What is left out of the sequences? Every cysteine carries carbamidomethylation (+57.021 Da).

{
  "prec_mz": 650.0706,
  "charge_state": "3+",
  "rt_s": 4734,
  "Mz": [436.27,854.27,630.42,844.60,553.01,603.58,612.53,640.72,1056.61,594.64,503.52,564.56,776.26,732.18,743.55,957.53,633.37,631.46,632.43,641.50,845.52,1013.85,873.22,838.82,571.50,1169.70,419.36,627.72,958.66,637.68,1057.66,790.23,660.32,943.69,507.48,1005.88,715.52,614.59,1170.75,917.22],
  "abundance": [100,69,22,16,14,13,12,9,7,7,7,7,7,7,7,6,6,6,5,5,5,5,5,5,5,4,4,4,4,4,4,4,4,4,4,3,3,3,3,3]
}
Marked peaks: 630.42 y6; 743.55 y7; 844.60 y8; 943.69 y9; 776.26 y15++; 854.27 y17++; 1005.88 b10; 503.52 b10++; 553.01 b11++; 603.58 b12++; 660.32 b13++; 873.22 b17++; 612.53 y18+++ or y6-H2O; 631.46 y6 isotope; 845.52 y8 isotope
First choice: IKGVARPALVVTLPTIDGK (90%)
Elemental formula: C89H158N24O24; Monoisotopic mass: 1947.1881 Da; Precursor error: +1.0 ppm; Explained intensity: 47%; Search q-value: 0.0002; Protein match: Phosphate acyltransferase (plsX, A6QGC9); Position in protein: 112-130; Taxon: Staphylococcus aureus; Precursor neutral mass: 1947.190 Da

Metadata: Species of origin: Staphylococcus aureus subsp. aureus str. Newman. Sample conditions: strain: Newman; material: cells; medium: chemically defined medium without methionine; treatment: methionine addition after methionine deprivation; dose: 10 mM methionine; time: 240 min after methionine addition; method: Orbitrap Elite, label-free. The proteins underwent trypsin digestion. Method used for fragmentation: CID. Fragment m/z values are accurate only to about 0.5.